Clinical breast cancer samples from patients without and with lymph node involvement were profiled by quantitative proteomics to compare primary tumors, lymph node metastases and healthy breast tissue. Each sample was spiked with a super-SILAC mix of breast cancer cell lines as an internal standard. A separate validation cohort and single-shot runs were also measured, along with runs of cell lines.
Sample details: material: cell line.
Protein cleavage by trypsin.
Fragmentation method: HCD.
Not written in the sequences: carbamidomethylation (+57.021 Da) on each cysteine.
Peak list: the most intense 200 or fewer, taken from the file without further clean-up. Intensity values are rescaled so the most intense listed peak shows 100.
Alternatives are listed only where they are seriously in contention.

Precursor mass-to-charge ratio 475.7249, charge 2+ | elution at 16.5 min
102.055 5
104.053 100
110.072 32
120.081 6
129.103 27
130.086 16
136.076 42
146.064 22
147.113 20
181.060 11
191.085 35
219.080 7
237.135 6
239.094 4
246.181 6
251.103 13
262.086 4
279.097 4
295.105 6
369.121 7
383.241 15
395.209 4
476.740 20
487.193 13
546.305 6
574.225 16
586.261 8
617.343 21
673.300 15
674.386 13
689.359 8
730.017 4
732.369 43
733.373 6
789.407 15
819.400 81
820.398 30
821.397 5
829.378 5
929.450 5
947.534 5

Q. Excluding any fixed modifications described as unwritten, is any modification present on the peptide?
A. No, there is none to report.

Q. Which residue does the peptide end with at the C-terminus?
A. The residue is lysine (K).

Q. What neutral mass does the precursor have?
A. 949.435 Da. Working: subtract the proton mass 1.00728 from the m/z, then multiply by 2.

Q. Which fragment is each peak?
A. Imm-M 104.053 | Imm-H 110.072 | y1-H2O+ 129.103 | y1-NH3+ 130.086 | Imm-Y 136.076 | y1+ 147.113 | a2+ 191.085 | b2+ 219.080 | internal HV 237.135 | y2+ 246.181 | y3+ 383.241 | internal DAYH 487.193 | y4+ 546.305 | y5+ 617.343 | y6+ 732.369 | y6+ 13C 733.373 | y7+ 819.400 | y7+ 13C 820.398 | y7+ 13C2 821.397

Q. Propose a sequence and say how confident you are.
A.
- MSDAYHVK (99%)

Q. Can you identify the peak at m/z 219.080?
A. You are looking at b2+ at m/z 219.080, which corresponds to the first 2 residues (MS), charge 1+.

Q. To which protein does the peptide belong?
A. PiggyBac transposable element-derived protein 5 (PGBD5, Q8N414), residues 492 to 499.

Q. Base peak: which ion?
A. At m/z 104.053 the ion is Imm-M, which denotes the immonium ion of methionine.